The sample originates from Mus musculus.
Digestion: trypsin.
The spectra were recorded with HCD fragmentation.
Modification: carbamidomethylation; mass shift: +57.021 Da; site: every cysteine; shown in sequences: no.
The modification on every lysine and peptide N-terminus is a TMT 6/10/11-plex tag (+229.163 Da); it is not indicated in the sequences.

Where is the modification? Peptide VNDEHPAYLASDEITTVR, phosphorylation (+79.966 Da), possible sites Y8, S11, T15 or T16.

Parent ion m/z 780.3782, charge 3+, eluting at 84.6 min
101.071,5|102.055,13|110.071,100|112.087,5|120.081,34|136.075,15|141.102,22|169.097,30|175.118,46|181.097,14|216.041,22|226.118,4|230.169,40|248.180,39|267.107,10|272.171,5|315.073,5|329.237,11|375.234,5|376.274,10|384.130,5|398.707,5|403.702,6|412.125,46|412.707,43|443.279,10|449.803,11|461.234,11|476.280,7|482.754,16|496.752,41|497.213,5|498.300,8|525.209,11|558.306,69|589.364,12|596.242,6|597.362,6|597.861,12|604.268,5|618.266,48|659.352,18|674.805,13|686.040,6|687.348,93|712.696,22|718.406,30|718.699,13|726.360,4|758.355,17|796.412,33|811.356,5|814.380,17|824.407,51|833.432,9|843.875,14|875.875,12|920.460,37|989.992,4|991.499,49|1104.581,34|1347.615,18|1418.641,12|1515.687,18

The residue carrying it is Y8: VNDEHPAY[Phospho]LASDEITTVR. Y8, not S11, is consistent with b8^2 at 618.266, y8 at 920.460 and y9 at 991.499. The modification must be on Y8, not on T15, to fit b8^2 at 618.266, y8 at 920.460 and y9 at 991.499. It is Y8, and not T16, that fits b8^2 at 618.266, y8 at 920.460 and y9 at 991.499.

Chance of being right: 90%
Interpreted peaks:
102.055 → Imm-E
110.071 → Imm-H
112.087 → Imm-R-17
136.075 → Imm-Y
141.102 → int(PA-28)
169.097 → int(PA)
175.118 → y1
216.041 → Imm-Y(ph)
230.169 → cleaved tag
267.107 → int(EH)
315.073 → int(AY[Phospho])
329.237 → b1
375.234 → y3
403.702 → b5-18^2
412.125 → int(PAY[Phospho])
412.707 → b5^2
443.279 → b2
461.234 → b6^2
476.280 → y4
496.752 → b7^2
525.209 → int(PAY[Phospho]L)
558.306 → b3
589.364 → y5
596.242 → int(PAY[Phospho]LA)
618.266 → b8^2
659.352 → a4
674.805 → b9^2
687.348 → b4
718.406 → y6
758.355 → y13^2
796.412 → a5
811.356 → b12^2
824.407 → b5
833.432 → y7
875.875 → b13^2
920.460 → y8
991.499 → y9
1104.581 → y10
1347.615 → y11
1418.641 → y12